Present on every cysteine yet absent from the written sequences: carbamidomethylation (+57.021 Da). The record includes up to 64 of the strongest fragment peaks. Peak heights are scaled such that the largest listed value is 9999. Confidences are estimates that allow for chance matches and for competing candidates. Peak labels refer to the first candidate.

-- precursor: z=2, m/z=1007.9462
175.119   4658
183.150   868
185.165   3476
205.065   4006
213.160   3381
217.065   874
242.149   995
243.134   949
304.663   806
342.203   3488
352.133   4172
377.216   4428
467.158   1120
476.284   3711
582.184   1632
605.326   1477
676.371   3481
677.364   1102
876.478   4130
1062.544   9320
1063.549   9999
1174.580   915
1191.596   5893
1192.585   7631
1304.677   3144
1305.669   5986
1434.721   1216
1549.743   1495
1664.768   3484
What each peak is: 175.119 = y1, 377.216 = y3, 476.284 = y4, 605.326 = y5, 676.371 = y6, 876.478 = y8, 1062.544 = y10, 1191.596 = y11, 1304.677 = y12, 205.065 = b2, 352.133 = b3, 467.158 = b4, 582.184 = b5, 243.134 = int(EL), 1063.549 = y10 iso1
Top candidate: M[Oxidation]GFDDELEGESLAEVTTR
Match confidence: firm, 99%
Close rivals: -
Modifications: oxidation on M1 | Chemical formula: C83H131N21O35S | Theoretical neutral mass: 2013.8837 Da | Matched intensity: 63% | Bond coverage: 13 of 17 | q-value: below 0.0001

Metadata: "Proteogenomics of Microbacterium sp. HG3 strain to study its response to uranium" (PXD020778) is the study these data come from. The sample was prepared from Microbacterium sp. Conditions of this sample: strain: HG3. Proteolytic enzyme: trypsin. Data were collected on Q Exactive HF.